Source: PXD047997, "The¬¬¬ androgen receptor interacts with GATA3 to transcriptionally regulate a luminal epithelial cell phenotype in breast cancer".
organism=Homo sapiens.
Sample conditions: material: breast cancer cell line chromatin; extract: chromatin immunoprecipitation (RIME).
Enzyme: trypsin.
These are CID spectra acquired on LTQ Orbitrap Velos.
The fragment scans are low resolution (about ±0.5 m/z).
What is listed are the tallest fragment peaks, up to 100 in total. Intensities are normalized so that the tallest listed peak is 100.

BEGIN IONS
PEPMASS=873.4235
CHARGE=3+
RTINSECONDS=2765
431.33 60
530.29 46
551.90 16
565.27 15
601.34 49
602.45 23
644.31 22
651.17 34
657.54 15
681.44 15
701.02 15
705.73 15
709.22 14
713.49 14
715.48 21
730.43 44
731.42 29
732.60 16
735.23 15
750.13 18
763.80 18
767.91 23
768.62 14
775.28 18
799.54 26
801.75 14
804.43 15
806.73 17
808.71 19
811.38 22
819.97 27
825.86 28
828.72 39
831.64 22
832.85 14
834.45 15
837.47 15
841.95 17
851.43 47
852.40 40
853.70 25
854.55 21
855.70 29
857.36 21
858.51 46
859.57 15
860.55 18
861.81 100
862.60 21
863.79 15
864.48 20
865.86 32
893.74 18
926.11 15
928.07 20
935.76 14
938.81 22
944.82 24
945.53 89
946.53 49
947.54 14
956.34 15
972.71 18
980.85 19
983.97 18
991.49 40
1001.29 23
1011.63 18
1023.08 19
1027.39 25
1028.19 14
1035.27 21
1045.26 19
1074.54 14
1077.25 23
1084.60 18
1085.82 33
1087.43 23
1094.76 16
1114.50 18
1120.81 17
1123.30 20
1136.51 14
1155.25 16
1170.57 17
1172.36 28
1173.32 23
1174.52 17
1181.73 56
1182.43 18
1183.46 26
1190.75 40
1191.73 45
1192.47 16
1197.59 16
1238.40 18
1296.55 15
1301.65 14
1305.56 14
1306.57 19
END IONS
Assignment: QKPMNVGLSETQN[Deamidated]GGMSQEAVGNIK (confidence 0.85); alternatively QKPMN[Deamidated]VGLSETQNGGMSQEAVGNIK (confidence 0.05)
Calculated monoisotopic mass: 2617.2476 Da | Intensity explained: 29% | Bond coverage: 11 of 24 | From protein: ATP-dependent RNA helicase DDX18 (DDX18, Q9NVP1) | Position in protein: 58-82 | Organism: Homo sapiens | Measured neutral mass: 2617.249 Da | Stretches of unproven order: Q1-K2, P3-E10, T11-Q12, G14-M16, N23-K25
Matched peaks, taking the likeliest candidate:
- 431.33: y4
- 530.29: y5
- 601.34: y6
- 730.43: y7
- 858.51: y8
- 945.53: y9
- 1190.75: y12
- 1305.56: y13
- 767.91: y15++
- 1181.73: y23++
- 1084.60: b10
- 657.54: b12++
- 837.47: b16++
- 1045.26: b20++
- 1094.76: b21++
- 1123.30: b22++
- 851.43: b8-NH3
- 602.45: y6 13C
- 859.57: y8 13C
- 946.53: y9 13C